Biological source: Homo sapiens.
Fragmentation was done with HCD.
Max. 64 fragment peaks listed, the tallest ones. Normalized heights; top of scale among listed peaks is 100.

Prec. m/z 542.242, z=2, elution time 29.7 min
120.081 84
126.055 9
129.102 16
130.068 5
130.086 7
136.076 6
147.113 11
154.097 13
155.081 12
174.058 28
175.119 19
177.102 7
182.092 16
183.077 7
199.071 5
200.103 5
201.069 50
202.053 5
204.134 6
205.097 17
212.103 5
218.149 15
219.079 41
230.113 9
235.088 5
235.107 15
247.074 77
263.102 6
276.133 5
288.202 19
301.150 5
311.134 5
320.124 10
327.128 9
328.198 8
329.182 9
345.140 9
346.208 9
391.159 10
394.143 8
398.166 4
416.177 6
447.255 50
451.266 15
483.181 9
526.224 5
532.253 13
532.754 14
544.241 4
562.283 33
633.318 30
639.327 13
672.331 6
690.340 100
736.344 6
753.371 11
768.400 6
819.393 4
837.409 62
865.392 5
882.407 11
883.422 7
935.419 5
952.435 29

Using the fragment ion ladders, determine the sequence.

Taking the precursor at m/z 542.242 with its charge of 2+, we get a neutral mass of 1082.469 Da.

y ladder as read from the C-terminus, with water plus a proton (19.018) as the base:
y1 147.113: +128.095 = K
y2 218.149: +71.036 = A
y3 346.208: +128.059 = Q
y4 447.255: +101.047 = T
y5 562.283: +115.028 = D
y6 633.318: +71.035 = A
y7 690.340: +57.022 = G
y8 837.409: +147.069 = F
y9 952.435: +115.026 = D
Intact peptide (MH+) less the final y ion: 131.04 = M

b ladder, read from the N-terminal end, beginning with a proton (1.007):
b2 247.074: +246.067 = a mass that would fit D + M
b3 394.143: +147.069 = F

MDFGADTQAK, calculated mass 1082.470 Da, is the peptide that was matched.

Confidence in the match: high, 99%
Marked peaks: imm F = 120.081; y1-H2O = 129.102; y1-NH3 = 130.086; y1 = 147.113; internal-FG-CO = 177.102; internal-QA = 200.103; internal-FG = 205.097; internal-TQ-H2O = 212.103; y2 = 218.149; a2 = 219.079; internal-TQ = 230.113; internal-DF-CO = 235.107; b2 = 247.074; internal-DF = 263.102; internal-FGA = 276.133; internal-TQA = 301.150; internal-DFG = 320.124; internal-DTQ-H2O = 327.128; y3-H2O = 328.198; y3-NH3 = 329.182; internal-DTQ = 345.140; y3 = 346.208; internal-DFGA = 391.159; b3 = 394.143; internal-ADTQ = 416.177; y4 = 447.255; y5 = 562.283; y6 = 633.318; y7-H2O = 672.331; y7 = 690.340; y8-H2O = 819.393; y8 = 837.409; y9 = 952.435